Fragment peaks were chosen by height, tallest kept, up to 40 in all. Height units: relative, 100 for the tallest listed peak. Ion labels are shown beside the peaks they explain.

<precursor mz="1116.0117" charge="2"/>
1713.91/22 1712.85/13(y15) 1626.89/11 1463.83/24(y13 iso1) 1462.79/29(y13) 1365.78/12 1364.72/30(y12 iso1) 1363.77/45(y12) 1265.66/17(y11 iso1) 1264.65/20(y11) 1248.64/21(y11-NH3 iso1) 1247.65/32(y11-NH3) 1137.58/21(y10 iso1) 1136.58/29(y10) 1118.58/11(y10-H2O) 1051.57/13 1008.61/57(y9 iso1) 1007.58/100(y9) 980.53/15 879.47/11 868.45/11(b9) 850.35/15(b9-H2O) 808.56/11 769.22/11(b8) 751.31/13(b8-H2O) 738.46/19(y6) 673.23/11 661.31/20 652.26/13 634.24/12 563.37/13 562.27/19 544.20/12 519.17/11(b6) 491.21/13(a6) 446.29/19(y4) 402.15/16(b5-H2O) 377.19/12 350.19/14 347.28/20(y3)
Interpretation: DGSCGVSYVVQEPGDYEVSIK
Probability: 90%
Error: -0.5 ppm
From protein: Filamin-C (FLNC, Q14315)
Species: Homo sapiens
Observed mass: 2230.009 Da

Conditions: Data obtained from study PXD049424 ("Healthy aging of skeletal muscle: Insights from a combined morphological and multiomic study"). Source species: Homo sapiens. Sample details: material: skeletal muscle biopsy; clinical group: healthy (no neuromuscular disorder); extract: whole tissue protein lysate, tryptic digest. Proteins were cut into peptides with trypsin. Peptides were fragmented with HCD and the spectra were recorded on Orbitrap Fusion Lumos. Expect fragment mass errors of up to 0.5 m/z.